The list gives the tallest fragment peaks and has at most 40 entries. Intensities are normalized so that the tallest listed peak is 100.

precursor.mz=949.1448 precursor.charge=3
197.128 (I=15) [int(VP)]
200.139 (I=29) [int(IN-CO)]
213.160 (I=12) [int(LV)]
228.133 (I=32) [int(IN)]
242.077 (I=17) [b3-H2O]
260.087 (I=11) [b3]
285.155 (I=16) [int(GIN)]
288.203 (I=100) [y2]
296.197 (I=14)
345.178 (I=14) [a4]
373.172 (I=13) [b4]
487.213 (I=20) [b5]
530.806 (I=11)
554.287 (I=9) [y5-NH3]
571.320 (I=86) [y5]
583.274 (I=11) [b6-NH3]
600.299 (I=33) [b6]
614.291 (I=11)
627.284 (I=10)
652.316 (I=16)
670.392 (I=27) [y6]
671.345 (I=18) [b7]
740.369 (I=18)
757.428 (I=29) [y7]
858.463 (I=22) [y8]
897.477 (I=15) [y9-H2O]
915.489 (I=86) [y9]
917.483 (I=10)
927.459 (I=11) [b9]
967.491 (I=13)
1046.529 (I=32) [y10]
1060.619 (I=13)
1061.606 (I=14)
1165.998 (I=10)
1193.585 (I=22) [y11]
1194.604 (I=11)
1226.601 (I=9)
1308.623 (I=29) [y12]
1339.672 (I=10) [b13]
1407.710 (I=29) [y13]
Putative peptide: DSGINIAQQGQNLVVDFMGTSVPADLR - confident
Mods: none
Formula: C121H197N35O42S
Mass error: +1.7 ppm
Explained intensity: 82%
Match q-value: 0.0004
From protein: Pili assembly protein PilQ (pilQ, Q1LI86)
Species: Cupriavidus metallidurans
Observed mass: 2844.413 Da

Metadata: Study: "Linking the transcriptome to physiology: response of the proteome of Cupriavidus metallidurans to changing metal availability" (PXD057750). The sample analysed here came from Cupriavidus metallidurans CH34. Digestion: trypsin. Instrument: Orbitrap Exploris 480; fragmentation: HCD.